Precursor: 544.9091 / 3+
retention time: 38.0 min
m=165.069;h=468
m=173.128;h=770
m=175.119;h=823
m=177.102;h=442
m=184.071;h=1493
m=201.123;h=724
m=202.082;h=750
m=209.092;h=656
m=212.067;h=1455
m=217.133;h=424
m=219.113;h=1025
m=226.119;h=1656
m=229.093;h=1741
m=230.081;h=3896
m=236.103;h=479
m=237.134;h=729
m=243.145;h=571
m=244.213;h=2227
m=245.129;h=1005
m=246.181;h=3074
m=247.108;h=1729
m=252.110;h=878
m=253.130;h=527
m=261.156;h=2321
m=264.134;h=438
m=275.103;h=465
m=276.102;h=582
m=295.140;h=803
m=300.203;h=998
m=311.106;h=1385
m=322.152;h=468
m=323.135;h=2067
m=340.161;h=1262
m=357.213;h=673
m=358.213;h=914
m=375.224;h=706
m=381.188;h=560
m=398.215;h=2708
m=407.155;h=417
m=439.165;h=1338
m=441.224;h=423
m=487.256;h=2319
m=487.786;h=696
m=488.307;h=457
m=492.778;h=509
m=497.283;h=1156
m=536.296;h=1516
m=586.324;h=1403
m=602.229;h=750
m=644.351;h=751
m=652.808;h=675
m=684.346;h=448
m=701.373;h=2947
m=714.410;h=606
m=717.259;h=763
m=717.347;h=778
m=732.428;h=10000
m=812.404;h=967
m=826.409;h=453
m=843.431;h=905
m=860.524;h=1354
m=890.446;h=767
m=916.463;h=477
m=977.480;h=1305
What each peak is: 261.156: y2, 398.215: y3, 497.283: y4, 644.351: y5, 701.373: y6, 916.463: y8, 311.106: b2, 439.165: b3, 602.229: b4, 717.259: b5, 243.145: y2-H2O, 381.188: y3-NH3, 684.346: y6-NH3, 812.404: y7-NH3, 652.808: y11-H2O(2+), 247.108: b2-CH4SO, 407.155: internal-QYD, 441.224: internal-GFVH
Candidates:
* YM[+15.9949]QYDSQGFVHNK (near certain)
Elemental formula: C72H101N19O23S
Calculated monoisotopic mass: 1631.7038 Da
Bonds covered: 9 of 12
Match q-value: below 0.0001
Protein: TPR repeat protein (EHI_008710, C4M0N5)
Neutral mass: 1631.705 Da
Order not fixed by the main ion series: Y1-M2, S6-Q7, N12-K13
Further peaks fit a co-eluting peptide: NNKPFIEVK/2 at m/z 544.81, with 229.093: b2, 246.181: y2, 375.224: y3, 488.307: y4, 732.428: y6, 843.431: b7, 860.524: y7

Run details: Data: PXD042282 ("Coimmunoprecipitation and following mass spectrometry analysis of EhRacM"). Organism of origin: Entamoeba histolytica HM-1:IMSS. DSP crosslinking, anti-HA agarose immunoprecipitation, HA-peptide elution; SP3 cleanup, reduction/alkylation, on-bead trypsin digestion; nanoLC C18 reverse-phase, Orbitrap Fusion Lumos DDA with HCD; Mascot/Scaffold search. Conditions of this sample: strain: HM-1:IMSS; material: trophozoites; genotype: HA-EhRacM overexpression; treatment: DSP crosslinking; medium: BIS medium; extract: anti-HA co-immunoprecipitation eluate. Enzyme used for proteolysis: trypsin. Instrument = Orbitrap Fusion Lumos.